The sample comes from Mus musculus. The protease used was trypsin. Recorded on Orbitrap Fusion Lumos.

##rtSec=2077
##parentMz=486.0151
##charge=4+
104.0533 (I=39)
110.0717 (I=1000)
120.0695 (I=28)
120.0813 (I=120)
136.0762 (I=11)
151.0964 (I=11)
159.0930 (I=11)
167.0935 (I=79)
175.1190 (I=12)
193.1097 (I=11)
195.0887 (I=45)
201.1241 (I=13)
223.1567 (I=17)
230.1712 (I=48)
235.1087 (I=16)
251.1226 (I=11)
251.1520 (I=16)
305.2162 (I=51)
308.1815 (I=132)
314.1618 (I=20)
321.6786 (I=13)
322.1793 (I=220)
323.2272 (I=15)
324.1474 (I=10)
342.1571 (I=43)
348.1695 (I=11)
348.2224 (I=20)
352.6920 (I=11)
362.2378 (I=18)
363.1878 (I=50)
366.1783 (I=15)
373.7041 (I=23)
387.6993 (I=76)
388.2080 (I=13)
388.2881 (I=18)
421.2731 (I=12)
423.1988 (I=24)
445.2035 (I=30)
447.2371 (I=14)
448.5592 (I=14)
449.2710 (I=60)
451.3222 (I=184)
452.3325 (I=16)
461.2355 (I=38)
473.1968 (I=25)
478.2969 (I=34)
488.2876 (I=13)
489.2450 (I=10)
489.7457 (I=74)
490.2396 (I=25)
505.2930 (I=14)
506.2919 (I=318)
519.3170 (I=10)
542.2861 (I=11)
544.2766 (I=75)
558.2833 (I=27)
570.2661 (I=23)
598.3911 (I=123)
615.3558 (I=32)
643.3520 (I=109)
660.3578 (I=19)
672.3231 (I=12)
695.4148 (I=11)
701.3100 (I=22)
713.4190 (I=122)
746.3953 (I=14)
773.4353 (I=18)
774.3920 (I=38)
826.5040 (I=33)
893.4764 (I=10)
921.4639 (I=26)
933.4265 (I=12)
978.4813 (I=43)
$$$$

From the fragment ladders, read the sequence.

The 4+ precursor at m/z 486.0151 corresponds to a neutral mass of 1940.031 Da.

The y-ion series, read from the C-terminus, with a start of 19.018 (water plus a proton):
y1 451.3222: +432.3044 = K(+304.21)
y2 598.3911: +147.0689 = F
y3 713.4190: +115.0279 = D
y4 826.5040: +113.0850 = L/I
Spacing between the final y ion and MH+: 1114.53 = a gap (residues unknown)

Starting from a proton (1.007), the b series reads from the N-terminus:
b1 362.2378: +361.2305 = G with the terminal +304.21
b2 449.2710: +87.0332 = S
b3 506.2919: +57.0209 = G
b4 643.3520: +137.0601 = H
b5 774.3920: +131.0400 = M
b6 921.4639: +147.0719 = F
b7 978.4813: +57.0174 = G

The complement of y 826.5040 lies 137.06 from b 978.4813: H

The match is the peptide (+304.21)-GSGHMFGHLDFK(+304.21). Its calculated mass is 1940.022 Da. The ladders do not distinguish L from I.

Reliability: firm, 99%
Peaks accounted for:
ion	m/z
y1	451.3222
y2	598.3911
y3	713.4190
y4	826.5040
b1	362.2378
b2	449.2710
b3	506.2919
b4	643.3520
b4^2	322.1793
b5	774.3920
b5^2	387.6993
b6	921.4639
b6^2	461.2355
b7	978.4813
b7^2	489.7457
b10^3	448.5592
y3-18	695.4148
a2	421.2731
a3	478.2969
a4	615.3558
a5	746.3953
int. GH-28	167.0935
int. GH	195.0887
int. HL-28	223.1567
int. HL	251.1520
int. FGH	342.1571
int. HLD	366.1783
int. GHLD	423.1988
int. GHMF	473.1968
Imm-M	104.0533
Imm-H	110.0717
Imm-F	120.0813
whole tag	305.2162